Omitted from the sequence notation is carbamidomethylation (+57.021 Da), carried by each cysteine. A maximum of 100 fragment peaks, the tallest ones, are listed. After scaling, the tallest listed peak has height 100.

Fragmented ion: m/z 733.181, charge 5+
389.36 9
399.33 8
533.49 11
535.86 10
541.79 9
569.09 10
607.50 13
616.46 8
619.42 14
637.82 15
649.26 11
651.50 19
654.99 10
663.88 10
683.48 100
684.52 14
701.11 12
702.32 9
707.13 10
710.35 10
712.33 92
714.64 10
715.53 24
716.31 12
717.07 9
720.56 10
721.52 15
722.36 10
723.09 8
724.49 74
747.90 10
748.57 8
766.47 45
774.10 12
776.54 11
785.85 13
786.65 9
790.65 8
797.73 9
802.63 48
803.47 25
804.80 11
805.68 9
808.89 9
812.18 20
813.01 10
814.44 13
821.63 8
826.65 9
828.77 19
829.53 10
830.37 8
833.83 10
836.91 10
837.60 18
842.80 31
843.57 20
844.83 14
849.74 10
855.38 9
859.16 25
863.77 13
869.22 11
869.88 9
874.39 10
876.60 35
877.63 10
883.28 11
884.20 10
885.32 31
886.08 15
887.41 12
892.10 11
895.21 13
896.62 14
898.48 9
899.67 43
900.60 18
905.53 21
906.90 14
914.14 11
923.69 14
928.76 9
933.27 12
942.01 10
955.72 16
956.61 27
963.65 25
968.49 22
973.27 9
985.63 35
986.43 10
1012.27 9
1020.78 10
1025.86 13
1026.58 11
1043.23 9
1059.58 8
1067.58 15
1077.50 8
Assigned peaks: 399.33 y3, 855.38 y7, 968.49 y8, 683.48 y13^2, 876.60 y16^2, 933.27 y17^2, 842.80 b17^2, 899.67 b18^2, 1020.78 b20^2
Proposed peptide: VAAGVLCELAADKEGAELIEQEGATAPLTELLHSR (90%)
Modifications: only the fixed ones
Molecular formula: C157H261N43O55S
Bonds covered: 8 of 34
Order not fixed by the main ion series: V1-E17, Q21-E22, G23-P27, T29-L32, H33-R35

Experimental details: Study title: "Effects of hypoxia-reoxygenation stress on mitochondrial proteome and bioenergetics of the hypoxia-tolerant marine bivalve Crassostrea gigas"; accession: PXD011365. Sample source (organism): Magallana gigas. Experimental condition: material: gill mitochondria; extract: phosphoprotein-enriched mitochondrial proteins. The enzyme used for digestion was trypsin. Expect fragment mass errors of up to 0.5 m/z.